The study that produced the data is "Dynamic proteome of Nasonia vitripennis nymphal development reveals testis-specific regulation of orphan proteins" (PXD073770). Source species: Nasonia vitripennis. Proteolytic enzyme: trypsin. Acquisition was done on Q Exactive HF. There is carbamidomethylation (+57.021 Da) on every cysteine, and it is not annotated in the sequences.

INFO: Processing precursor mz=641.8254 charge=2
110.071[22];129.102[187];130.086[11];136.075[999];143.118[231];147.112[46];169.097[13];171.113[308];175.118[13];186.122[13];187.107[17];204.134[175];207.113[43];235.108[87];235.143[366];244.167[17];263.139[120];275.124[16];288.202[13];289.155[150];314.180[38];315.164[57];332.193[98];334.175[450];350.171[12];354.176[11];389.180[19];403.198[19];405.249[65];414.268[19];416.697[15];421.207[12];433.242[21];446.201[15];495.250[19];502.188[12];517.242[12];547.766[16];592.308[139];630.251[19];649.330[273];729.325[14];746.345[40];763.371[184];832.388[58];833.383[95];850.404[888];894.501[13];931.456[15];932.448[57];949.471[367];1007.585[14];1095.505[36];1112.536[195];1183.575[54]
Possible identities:
* VAYVSNGPYQGK - firm
Modifications: none; Chemical formula: C58H87N15O18; Calculated mass: 1281.6354 Da; Share of listed intensity explained: 94%; Bonds covered: 11 of 11; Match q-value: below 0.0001; Protein match: Large ribosomal subunit protein eL14 (A0A7M7QFP8); Protein's organism: Nasonia vitripennis
Peaks accounted for:
147.112	y1
204.134	y2
332.193	y3
495.250	y4
592.308	y5
649.330	y6
763.371	y7
850.404	y8
949.471	y9
1112.536	y10
1183.575	y11
171.113	b2
334.175	b3
433.242	b4
129.102	y1-H2O
130.086	y1-NH3
186.122	y2-H2O
187.107	y2-NH3
314.180	y3-H2O
315.164	y3-NH3
746.345	y7-NH3
832.388	y8-H2O
833.383	y8-NH3
416.697	y8-H2O 2+
931.456	y9-H2O
932.448	y9-NH3
1095.505	y10-NH3
547.766	y10-H2O 2+
143.118	a2
405.249	a4
207.113	internal-AY-CO
235.108	internal-AY
235.143	internal-YV-CO
263.139	internal-YV
350.171	internal-YVS
389.180	internal-PYQ
421.207	internal-AYVS
446.201	internal-GPYQ
136.075	Y immonium